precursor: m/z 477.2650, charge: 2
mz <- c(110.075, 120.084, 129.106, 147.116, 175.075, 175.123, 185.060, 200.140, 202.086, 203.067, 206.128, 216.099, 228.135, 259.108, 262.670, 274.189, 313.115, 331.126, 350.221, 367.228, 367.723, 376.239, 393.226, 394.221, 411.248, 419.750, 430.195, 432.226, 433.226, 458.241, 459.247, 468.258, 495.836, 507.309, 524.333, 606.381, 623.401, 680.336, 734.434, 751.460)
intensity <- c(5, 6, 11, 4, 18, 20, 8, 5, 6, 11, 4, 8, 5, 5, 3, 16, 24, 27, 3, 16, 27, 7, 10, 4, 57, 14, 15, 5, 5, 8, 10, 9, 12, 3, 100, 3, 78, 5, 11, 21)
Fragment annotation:
- 200.140: int(QV-CO)
- 203.067: b2
- 216.099: int(SQ)
- 228.135: int(QV)
- 262.670: y4++
- 274.189: y2
- 313.115: b3-H2O
- 331.126: b3
- 350.221: int(VLH)
- 367.723: y6-NH3++
- 394.221: y3-NH3
- 411.248: y3
- 419.750: y7++
- 430.195: b4
- 468.258: p-H2O++
- 507.309: y4-NH3
- 524.333: y4
- 606.381: y5-NH3
- 623.401: y5
- 680.336: b6
- 734.434: y6-NH3
- 751.460: y6
Match: N(+0.98)SQVLHVR [0.99]
Mods: deamidation on N1
Calculated mass: 952.5090 Da
Precursor error: +6.7 ppm
Intensity explained: 74%
Protein's organism: Homo sapiens
Observed mass: 952.515 Da
Order not fixed by the main ion series: V7-R8

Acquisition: The biological source of the sample is Homo sapiens. Peptides were produced with trypsin as the protease. MS/MS fragmentation: HCD.